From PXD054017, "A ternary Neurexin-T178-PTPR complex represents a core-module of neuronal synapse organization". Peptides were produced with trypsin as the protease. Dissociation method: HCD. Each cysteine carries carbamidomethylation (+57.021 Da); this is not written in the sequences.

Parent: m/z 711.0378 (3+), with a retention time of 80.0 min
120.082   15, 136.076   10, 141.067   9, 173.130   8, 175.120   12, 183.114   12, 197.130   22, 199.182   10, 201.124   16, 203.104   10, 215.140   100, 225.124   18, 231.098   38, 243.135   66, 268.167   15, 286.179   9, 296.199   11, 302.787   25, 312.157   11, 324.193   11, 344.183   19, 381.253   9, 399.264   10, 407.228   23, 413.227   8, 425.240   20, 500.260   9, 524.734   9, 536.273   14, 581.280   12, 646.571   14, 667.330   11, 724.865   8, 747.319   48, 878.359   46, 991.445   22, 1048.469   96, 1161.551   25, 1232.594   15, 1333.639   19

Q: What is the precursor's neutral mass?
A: Applying (m/z − 1.00728) × 3 yields 2130.092 Da.

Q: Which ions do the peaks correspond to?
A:
175.120  y1 +R
413.227  y3 +HT
500.260  y4 +S
747.319  y6 +SC
878.359  y7 +M
991.445  y8 +L
1048.469  y9 +G
524.734  y9++
1161.551  y10 +L
581.280  y10++
1232.594  y11 +A
1333.639  y12 +T
667.330  y12++
243.135  b2 +EL
225.124  b2-H2O
324.193  b3-H2O
425.240  b4-H2O
215.140  a2
173.130  int. VT-CO
183.114  int. VT-H2O
201.124  int. VT
203.104  int. TE-CO
231.098  int. TE
268.167  int. LTA-H2O
286.179  int. LTA
344.183  int. TEI
399.264  int. ILTA

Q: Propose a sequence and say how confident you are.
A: {"ELVTEILTALGLMSCSHTR": "confident, 99%"}

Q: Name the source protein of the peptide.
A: ATP-binding cassette subfamily G member 4 (Abcg4, Q91WA9, Mus musculus), residues 179 to 197 (not unique: other genes encoding it, 1).

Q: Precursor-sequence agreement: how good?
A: Taking 711.0344 as the calculated m/z, the error equals +4.8 ppm.